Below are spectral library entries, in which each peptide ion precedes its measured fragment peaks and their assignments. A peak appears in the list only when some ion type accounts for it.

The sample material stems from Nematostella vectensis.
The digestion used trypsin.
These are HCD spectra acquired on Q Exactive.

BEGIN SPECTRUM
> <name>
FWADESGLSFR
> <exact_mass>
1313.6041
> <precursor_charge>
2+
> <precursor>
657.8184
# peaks
[102.056, 10.8] imm(E), [120.081, 98.7] imm(F), [159.092, 27.2] imm(W), [175.119, 9.5] y1, [306.161, 47.5] a2
[334.155, 41.4] b2, [409.220, 3.6] y3, [579.328, 16.5] y5, [666.363, 22.0] y6, [795.397, 26.1] y7
[910.427, 31.4] y8, [981.467, 100.0] y9, [1167.533, 8.1] y10
END SPECTRUM
Probability correct: 90%

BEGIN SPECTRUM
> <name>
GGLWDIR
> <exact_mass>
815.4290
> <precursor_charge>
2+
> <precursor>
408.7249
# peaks
[86.097, 100.0] imm(L/I), [87.056, 4.3] a2, [115.051, 3.1] b2, [143.118, 5.2] internal GL-CO, [159.092, 17.9] imm(W)
[171.113, 1.8] internal GL, [175.120, 8.4] y1, [200.140, 4.2] a3, [228.135, 3.6] b3, [271.177, 2.0] y2-NH3
[286.646, 6.4] y4-NH3²⁺, [288.204, 50.0] y2, [403.231, 18.1] y3, [414.214, 1.5] b4, [589.311, 31.2] y4
[702.393, 2.1] y5
END SPECTRUM
Probability correct: 98%

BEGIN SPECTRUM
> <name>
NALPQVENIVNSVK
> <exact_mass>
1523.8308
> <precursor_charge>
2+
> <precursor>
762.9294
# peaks
[129.103, 22.3] y1-H2O, [147.113, 16.7] y1, [158.093, 25.1] a2, [186.088, 51.2] b2, [246.182, 13.1] y2
[281.161, 7.0] b3-H2O, [282.145, 7.6] b3-NH3, [299.172, 68.4] b3, [447.258, 5.6] y4, [546.324, 5.6] y5
[613.845, 49.2] y11²⁺, [754.414, 14.7] prec-NH3²⁺, [902.493, 21.2] y8, [1226.675, 100.0] y11
END SPECTRUM
Probability correct: 99%

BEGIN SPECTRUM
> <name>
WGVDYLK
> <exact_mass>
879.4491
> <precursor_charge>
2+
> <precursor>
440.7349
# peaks
[72.082, 31.6] imm(V), [84.082, 20.4] imm(K-NH3), [86.097, 100.0] imm(L/I), [88.040, 2.1] imm(D), [129.103, 27.8] y1-H2O
[130.087, 19.2] y1-NH3, [136.076, 17.4] imm(Y), [147.113, 28.4] y1, [157.098, 2.3] internal GV, [159.092, 55.4] imm(W)
[242.187, 2.0] y2-H2O, [244.108, 4.6] b2, [260.199, 13.8] y2, [272.125, 4.9] internal GVD, [279.099, 1.5] internal DY
[378.166, 1.4] internal VDY, [423.263, 8.0] y3, [432.219, 21.3] prec-NH3²⁺, [435.189, 2.7] internal GVDY, [520.279, 2.0] y4-H2O
[538.287, 7.6] y4, [619.355, 2.0] y5-H2O, [637.356, 6.1] y5, [694.380, 31.0] y6
END SPECTRUM
Probability correct: 99%